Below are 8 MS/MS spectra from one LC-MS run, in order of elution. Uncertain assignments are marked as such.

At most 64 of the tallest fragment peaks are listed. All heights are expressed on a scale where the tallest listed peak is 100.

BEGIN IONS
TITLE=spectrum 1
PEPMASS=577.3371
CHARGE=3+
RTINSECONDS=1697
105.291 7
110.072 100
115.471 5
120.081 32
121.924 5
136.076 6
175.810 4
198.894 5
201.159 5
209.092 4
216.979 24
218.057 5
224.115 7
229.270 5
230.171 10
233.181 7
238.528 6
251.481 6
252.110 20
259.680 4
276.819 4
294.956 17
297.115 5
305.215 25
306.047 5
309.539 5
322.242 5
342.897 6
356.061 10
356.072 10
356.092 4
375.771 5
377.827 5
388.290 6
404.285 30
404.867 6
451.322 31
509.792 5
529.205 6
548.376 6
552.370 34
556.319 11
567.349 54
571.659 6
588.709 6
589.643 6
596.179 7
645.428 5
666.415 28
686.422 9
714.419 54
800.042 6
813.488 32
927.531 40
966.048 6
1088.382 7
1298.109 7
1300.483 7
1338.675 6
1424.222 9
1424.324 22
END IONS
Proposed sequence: [TMTpro]-VYFVNHNTK[TMTpro] [confident, 99%]
Peaks accounted for: H immonium 110.07, b2 567.35, b3 714.42, b5 927.53, y2 552.37, b4 813.49, F immonium 120.08, y1 451.32, b1 404.29, y3 666.42, cleaved tag 305.22, internal NH 252.11, a3 686.42, internal NH-CO 224.12, Y immonium 136.08, precursor-NH3^3 571.66

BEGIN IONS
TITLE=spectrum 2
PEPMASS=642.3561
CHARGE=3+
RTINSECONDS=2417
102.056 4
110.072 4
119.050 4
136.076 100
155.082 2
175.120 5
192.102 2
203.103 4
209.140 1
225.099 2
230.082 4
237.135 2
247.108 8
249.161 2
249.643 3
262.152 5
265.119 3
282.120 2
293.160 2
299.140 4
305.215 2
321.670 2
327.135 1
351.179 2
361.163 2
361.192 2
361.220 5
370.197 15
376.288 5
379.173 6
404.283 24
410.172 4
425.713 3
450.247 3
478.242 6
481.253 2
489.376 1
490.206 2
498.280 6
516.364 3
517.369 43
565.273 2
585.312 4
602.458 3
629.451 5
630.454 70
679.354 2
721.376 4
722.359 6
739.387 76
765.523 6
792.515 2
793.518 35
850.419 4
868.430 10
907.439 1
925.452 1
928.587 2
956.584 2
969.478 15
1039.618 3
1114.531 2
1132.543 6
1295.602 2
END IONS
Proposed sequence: [TMTpro]-VILYYTEPGSHVSR [confident, 99%]
Peaks accounted for: Y immonium 136.08, y7 739.39, b3 630.45, b2 517.37, b4 793.52, b1 404.28, y9 969.48, y7^2 370.20, y8 868.43, internal YT-H2O 247.11, y10 1132.54, y4 498.28, a4 765.52, internal PGSHV 478.24, internal PGSH 379.17, y7-NH3 722.36, a1 376.29, y1 175.12, y3 361.22, y2 262.15, E immonium 102.06, y5 585.31, y8-H2O 850.42, y7-H2O 721.38, internal YY-CO 299.14, H immonium 110.07, a3 602.46, y8-H2O^2 425.71, internal YT 265.12, y4^2 249.64, b6-H2O 1039.62, b5 956.58, internal PGSHVS 565.27, a5 928.59, y7-H2O^2 361.19, y11 1295.60, internal HV 237.14, cleaved tag 305.22, y6^2 321.67, y5^2 293.16, internal PG 155.08, internal SH 225.10, y10-H2O 1114.53, y4-NH3 481.25, internal GSH 282.12, a2 489.38, internal HV-CO 209.14, internal YY 327.14

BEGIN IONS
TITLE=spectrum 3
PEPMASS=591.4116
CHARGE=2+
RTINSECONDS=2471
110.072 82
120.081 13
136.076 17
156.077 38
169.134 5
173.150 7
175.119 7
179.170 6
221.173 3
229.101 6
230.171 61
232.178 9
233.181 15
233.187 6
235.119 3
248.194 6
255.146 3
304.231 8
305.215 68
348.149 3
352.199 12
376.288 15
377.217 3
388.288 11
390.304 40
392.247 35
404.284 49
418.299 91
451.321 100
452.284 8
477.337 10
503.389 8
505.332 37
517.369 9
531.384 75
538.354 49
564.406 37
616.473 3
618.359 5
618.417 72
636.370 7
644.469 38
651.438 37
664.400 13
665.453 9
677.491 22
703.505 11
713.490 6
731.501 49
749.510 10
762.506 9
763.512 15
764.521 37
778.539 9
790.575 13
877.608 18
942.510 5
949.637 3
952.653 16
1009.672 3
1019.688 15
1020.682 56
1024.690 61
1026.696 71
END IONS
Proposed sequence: unassigned

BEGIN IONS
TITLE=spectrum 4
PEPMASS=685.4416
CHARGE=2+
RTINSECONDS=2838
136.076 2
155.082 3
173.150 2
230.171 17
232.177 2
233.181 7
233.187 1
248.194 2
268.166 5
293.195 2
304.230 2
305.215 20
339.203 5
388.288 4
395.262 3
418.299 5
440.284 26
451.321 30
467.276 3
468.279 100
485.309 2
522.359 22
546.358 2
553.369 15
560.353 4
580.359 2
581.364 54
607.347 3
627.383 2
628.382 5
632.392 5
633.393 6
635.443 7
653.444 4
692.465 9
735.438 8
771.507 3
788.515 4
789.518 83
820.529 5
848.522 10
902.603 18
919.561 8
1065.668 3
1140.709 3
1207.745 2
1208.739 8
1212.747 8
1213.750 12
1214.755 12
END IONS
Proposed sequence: [TMTpro]-YLPGLAK[TMTpro] [confident, 99%]
Peaks accounted for: b1 468.28, y5 789.52, b2 581.36, y1 451.32, a1 440.28, y2 522.36, cleaved tag 305.22, y6 902.60, a2 553.37, b5 848.52, y4 692.47, b4 735.44, b6 919.56, y3 635.44, internal PGLA 339.20, internal LPG 268.17, a5 820.53, internal PG 155.08, y5^2 395.26, Y immonium 136.08

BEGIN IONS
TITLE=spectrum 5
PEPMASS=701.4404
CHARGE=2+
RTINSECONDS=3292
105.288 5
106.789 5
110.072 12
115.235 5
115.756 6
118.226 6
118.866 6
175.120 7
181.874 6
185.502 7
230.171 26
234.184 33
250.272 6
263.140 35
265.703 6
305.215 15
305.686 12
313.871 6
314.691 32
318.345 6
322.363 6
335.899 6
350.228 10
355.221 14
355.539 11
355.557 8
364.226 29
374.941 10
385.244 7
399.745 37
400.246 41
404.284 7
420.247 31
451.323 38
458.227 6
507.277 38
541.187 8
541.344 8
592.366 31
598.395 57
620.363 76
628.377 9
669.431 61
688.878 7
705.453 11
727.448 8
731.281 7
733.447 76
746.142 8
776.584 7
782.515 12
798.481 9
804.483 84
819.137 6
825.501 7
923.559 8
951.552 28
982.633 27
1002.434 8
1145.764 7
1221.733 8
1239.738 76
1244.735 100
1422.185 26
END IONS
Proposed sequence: [TMTpro]-DSLLAFK[TMTpro] [probable, 90%]
Peaks accounted for: b5 804.48, b3 620.36, b4 733.45, y3 669.43, y2 598.40, b2 507.28, y1 451.32, b1 420.25, a3 592.37, b6 951.55, y6 982.63, cleaved tag 305.22, y4 782.52, a4 705.45, a6 923.56

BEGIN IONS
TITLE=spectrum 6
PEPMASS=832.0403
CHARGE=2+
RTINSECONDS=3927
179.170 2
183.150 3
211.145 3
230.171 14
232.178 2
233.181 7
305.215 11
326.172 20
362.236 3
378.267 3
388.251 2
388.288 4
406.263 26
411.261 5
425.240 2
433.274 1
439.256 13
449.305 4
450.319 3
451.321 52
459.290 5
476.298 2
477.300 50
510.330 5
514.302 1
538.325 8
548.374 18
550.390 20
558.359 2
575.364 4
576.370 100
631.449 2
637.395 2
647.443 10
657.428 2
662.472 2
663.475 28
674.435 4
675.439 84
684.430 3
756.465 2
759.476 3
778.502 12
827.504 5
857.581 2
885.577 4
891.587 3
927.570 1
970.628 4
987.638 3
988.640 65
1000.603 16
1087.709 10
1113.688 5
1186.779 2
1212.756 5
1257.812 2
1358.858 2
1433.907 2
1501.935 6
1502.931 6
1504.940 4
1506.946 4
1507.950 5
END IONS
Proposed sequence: [TMTpro]-TRPIDLIVK[TMTpro] [unlikely, 15%] / [TMTpro]-TRPILDIVK[TMTpro] [unlikely, 5%] / [TMTpro]-TRIPDLIVK[TMTpro] [unlikely, 5%]
The order of two neighbouring residues is in doubt.
Peaks accounted for (best match): y1 451.32, y3 663.48, b1 406.26, internal PID 326.17, y2 550.39, b6 1000.60, internal PIDL 439.26, cleaved tag 305.22, b7 1113.69, b8 1212.76, a1 378.27, y6-NH3 987.64, y5 891.59, y8 1257.81

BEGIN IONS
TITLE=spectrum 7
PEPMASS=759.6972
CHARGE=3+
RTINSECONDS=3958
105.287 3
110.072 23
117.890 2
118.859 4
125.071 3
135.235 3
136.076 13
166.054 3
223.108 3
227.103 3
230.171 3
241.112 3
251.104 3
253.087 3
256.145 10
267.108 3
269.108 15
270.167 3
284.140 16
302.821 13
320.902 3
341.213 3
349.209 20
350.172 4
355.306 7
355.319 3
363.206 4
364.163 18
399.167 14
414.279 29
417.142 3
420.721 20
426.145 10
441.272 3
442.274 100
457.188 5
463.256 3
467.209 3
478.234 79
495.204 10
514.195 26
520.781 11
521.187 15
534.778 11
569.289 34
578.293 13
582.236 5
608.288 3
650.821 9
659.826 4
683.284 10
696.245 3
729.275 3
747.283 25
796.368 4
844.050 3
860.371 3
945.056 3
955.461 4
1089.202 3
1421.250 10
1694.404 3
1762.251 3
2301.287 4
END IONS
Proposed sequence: [TMTpro]-HPWDDISYVLPEHMSM[Oxidation] [probable, 95%]
Peaks accounted for: b1 442.27, b5^2 478.23, b7-H2O^2 569.29, a1 414.28, internal PWDD 514.20, y6 747.28, H immonium 110.07, b4^2 420.72, internal PEH 364.16, internal PW 284.14, internal HM 269.11, y4 521.19, internal PWD 399.17, b7^2 578.29, Y immonium 136.08, b6^2 534.78, internal PW-CO 256.15, internal PEHM 495.20, y6-CH4SO 683.28, b8-H2O^2 650.82, y4-CH4SO 457.19, internal PEHMS 582.24, b3^2 363.21, b8^2 659.83, internal SYV 350.17, y7-CH4SO 796.37, b5 955.46, b2^2 270.17, y1 166.05, y7 860.37, y6-H2O 729.28, internal PE 227.10, internal SY 251.10, internal SY-CO 223.11, internal WDD 417.14, y2 253.09, internal ISYV 463.26, internal HM-CO 241.11, internal EH 267.11

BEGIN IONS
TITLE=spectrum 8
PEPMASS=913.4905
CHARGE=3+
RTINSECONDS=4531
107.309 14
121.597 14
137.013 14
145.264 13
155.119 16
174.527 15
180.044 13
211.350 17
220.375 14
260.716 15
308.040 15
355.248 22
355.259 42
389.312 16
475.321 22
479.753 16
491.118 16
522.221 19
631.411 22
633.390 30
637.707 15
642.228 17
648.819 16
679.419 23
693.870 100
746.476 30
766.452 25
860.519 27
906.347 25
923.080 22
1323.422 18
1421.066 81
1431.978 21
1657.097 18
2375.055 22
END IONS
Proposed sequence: [TMTpro]-AVASLNTPFM[Oxidation]PPDPDVSPMK[TMTpro] [probable, 90%]
Peaks accounted for: y10^2 693.87, b5 746.48, b4 633.39, b6 860.52, y4 766.45, y3 679.42, b2 475.32, internal PPDPD 522.22

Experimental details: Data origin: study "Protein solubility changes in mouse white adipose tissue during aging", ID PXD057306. The sample was prepared from Mus musculus. The study examines how protein solubility (the insoluble proteome) changes in mouse white adipose tissue with aging. Soluble and insoluble tissue fractions were labeled with 18-plex TMT, pooled into one mix, and analyzed as a series of basic pH reverse phase fractions. Tissue fractions run on short SDS gels, in-gel trypsin digestion, 18-plex TMT labeling, pooling, basic pH reverse phase fractionation; nano C18 90 min gradient, Q Exactive HF data-dependent HCD MS/MS. Sample conditions: run type: fraction series; material: white adipose tissue; fraction: basic pH reverse phase fraction 40. The peptides come from proteins digested with trypsin. Mass spectrometer: Q Exactive HF. Fragmentation method: HCD.